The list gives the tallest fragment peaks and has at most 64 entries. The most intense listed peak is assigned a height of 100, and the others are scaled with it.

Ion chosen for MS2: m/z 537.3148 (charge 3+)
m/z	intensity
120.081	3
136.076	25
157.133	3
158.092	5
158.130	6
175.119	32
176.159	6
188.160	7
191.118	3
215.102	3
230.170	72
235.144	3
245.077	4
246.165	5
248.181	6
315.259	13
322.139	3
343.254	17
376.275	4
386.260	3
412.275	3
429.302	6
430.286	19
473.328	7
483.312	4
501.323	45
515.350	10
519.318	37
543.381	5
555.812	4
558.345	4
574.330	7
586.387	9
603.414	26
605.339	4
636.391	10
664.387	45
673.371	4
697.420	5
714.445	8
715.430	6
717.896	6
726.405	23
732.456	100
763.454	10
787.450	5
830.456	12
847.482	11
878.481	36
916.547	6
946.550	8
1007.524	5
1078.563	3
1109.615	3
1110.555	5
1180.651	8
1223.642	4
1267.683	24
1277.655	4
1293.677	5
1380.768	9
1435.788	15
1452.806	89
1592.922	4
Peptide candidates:
1. [TMT6plex]-LSAYVDEAK[TMT6plex]R (confident)
PTMs: a TMT 6/10/11-plex tag on the N-terminus and a TMT 6/10/11-plex tag on K9
Monoisotopic mass: 1608.9241 Da
Matched intensity: 68%
Bond coverage: 9 of 9
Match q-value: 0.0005
Species: Mus musculus
Identified fragments: 136.076 -> Imm-Y, 158.092 -> y1-NH3, 175.119 -> y1, 215.102 -> int(VD), 230.170 -> whole tag, 245.077 -> int(DE), 315.259 -> a1, 322.139 -> int(SAY), 343.254 -> b1, 412.275 -> b2-H2O, 429.302 -> int(AK[TMT6plex]), 430.286 -> b2, 473.328 -> a3, 483.312 -> b3-H2O, 501.323 -> b3, 515.350 -> y2-NH3, 558.345 -> int(EAK[TMT6plex]), 586.387 -> y3-NH3, 603.414 -> y3, 636.391 -> a4, 664.387 -> b4, 673.371 -> int(DEAK[TMT6plex]), 714.445 -> y4-H2O, 715.430 -> y4-NH3, 732.456 -> y4, 763.454 -> b5, 830.456 -> y5-NH3, 847.482 -> y5, 878.481 -> b6, 946.550 -> y6, 1007.524 -> b7, 1078.563 -> b8, 1109.615 -> y7, 1180.651 -> y8, 1267.683 -> y9

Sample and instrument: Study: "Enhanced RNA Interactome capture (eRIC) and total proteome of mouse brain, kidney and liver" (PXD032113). Sample source (organism): Mus musculus. The digest was prepared with trypsin. Instrument for these spectra: Orbitrap Fusion Lumos.